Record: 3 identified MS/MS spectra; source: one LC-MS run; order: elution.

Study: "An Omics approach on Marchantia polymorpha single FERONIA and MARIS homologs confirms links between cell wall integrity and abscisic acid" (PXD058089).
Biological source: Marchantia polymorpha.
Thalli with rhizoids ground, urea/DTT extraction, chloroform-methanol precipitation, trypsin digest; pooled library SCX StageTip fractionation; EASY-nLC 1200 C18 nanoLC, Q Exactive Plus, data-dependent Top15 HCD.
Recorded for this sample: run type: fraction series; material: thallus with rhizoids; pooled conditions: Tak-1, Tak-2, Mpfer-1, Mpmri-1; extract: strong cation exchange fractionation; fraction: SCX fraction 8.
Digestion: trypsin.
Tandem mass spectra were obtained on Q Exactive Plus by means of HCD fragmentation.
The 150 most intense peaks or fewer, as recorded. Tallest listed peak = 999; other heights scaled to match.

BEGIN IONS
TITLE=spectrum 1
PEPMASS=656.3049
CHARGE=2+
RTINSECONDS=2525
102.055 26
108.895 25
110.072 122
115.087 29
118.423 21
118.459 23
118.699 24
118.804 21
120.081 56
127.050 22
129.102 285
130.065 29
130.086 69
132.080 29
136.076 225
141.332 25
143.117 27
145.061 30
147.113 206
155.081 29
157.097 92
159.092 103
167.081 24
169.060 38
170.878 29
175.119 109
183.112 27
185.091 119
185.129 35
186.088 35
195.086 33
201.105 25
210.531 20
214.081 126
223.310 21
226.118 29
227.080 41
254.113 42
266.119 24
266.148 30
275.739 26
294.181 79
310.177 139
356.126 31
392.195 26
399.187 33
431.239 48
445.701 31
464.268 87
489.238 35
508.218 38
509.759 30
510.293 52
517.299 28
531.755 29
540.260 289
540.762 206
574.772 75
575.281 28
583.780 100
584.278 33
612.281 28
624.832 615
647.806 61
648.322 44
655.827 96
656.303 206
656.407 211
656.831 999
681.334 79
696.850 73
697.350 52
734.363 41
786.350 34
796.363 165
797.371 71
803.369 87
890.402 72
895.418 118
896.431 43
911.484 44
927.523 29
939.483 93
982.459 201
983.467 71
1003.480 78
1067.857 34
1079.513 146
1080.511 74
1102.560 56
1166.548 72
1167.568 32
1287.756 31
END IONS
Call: GSSPSVDSYHFK picked at isotope +1, firm, 99%
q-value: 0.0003 | Neutral mass: 1310.595 Da (M+1 peak)
Ion assignments: 110.072 = immonium H, 120.081 = immonium F, 127.050 = b2-H2O, 129.102 = y1-H2O, 130.086 = y1-NH3, 136.076 = immonium Y, 145.061 = b2, 147.113 = y1, 214.081 = b3-H2O, 294.181 = y2, 399.187 = int. PSVD, 431.239 = y3, 540.260 = y9++, 540.762 = y9++ 13C, 574.772 = y10-H2O++, 583.780 = y10++, 584.278 = y10++ 13C, 681.334 = y5, 796.363 = y6, 797.371 = y6 13C, 982.459 = y8, 983.467 = y8 13C, 1079.513 = y9, 1080.511 = y9 13C, 1166.548 = y10

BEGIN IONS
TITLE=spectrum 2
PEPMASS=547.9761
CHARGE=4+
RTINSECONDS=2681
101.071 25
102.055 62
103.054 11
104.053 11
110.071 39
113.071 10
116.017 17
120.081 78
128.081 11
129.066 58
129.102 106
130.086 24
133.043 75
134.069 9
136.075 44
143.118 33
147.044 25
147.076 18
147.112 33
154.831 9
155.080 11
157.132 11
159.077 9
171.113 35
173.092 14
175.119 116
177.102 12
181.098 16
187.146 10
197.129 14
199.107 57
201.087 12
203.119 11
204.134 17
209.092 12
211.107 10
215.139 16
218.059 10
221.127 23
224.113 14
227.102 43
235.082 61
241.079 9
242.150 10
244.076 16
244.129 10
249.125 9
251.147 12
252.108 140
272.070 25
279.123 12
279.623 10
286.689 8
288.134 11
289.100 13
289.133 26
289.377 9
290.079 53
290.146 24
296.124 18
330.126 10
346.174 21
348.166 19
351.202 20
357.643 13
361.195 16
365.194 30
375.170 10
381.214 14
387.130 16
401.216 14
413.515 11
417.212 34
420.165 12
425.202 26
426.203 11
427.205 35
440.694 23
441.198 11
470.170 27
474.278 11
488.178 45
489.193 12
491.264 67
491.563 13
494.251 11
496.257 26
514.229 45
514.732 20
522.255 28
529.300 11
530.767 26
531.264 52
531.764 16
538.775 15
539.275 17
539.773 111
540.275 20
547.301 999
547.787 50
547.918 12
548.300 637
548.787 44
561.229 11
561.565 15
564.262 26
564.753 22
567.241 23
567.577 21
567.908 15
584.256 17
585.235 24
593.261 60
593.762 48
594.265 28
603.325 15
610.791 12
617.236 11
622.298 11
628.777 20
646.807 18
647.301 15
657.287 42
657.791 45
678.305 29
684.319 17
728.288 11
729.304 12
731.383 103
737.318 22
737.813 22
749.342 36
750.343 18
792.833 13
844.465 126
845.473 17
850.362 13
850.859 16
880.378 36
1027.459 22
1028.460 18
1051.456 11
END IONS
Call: EC[Carbamidomethyl]PTPEC[Carbamidomethyl]GAGTFMANHHDR picked at isotope +2, firm, 99%
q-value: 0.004 | Protein match: Ubiquitin-like domain-containing protein (AXG93_1881s1230, A0A176W5N6) | Location: 120-138 | Neutral mass: 2187.875 Da (M+2 peak)
Ion assignments: 102.055 = a1, 104.053 = immonium M, 110.071 = immonium H, 120.081 = immonium F, 133.043 = immonium C(cam), 175.119 = y1, 272.070 = b2-H2O, 290.079 = b2, 290.146 = y2, 375.170 = y6++, 387.130 = b3, 425.202 = int. PTPE, 426.203 = int. PTPE 13C, 427.205 = y3, 440.694 = y7++, 441.198 = y7++ 13C, 470.170 = b4-H2O, 488.178 = b4, 514.229 = y8++, 514.732 = y8++ 13C, 564.262 = y4, 564.753 = y9++, 567.241 = y15+++, 567.577 = y15+++ 13C, 567.908 = y15+++ 13C2, 584.256 = y10-H2O++, 585.235 = b5, 593.261 = y10++, 593.762 = y10++ 13C, 594.265 = y10++ 13C2, 628.777 = y11++, 657.287 = y12++, 657.791 = y12++ 13C, 678.305 = y5, 728.288 = y13-H2O++, 737.318 = y13++, 749.342 = y6, 750.343 = y6 13C, 792.833 = y14-H2O++, 850.362 = y15++, 850.859 = y15++ 13C, 880.378 = y7, 1027.459 = y8, 1028.460 = y8 13C

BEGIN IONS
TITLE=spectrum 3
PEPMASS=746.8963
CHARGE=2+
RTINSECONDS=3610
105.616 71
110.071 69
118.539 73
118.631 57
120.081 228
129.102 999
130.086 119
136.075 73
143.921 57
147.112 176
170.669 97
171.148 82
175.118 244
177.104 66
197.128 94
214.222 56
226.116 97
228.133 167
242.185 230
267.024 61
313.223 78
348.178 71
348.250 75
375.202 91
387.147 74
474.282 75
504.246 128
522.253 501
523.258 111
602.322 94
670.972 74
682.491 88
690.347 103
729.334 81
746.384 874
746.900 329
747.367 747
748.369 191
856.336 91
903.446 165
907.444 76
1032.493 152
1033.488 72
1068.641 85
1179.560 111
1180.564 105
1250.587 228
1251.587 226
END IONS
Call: LKAFEGVPQPYDK picked at isotope +1, firm, 99%
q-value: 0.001 | Protein match: Ribosomal protein L13a (AXG93_1193s1060, A0A176WL93) | Location: 77-89 | Neutral mass: 1491.778 Da (M+1 peak)
Ion assignments: 120.081 = immonium F, 129.102 = y1-H2O, 130.086 = y1-NH3, 136.075 = immonium Y, 147.112 = y1, 242.185 = b2, 313.223 = b3, 504.246 = y4-H2O, 522.253 = y4, 523.258 = y4 13C, 903.446 = y8, 1032.493 = y9, 1033.488 = y9 13C, 1179.560 = y10, 1180.564 = y10 13C, 1250.587 = y11, 1251.587 = y11 13C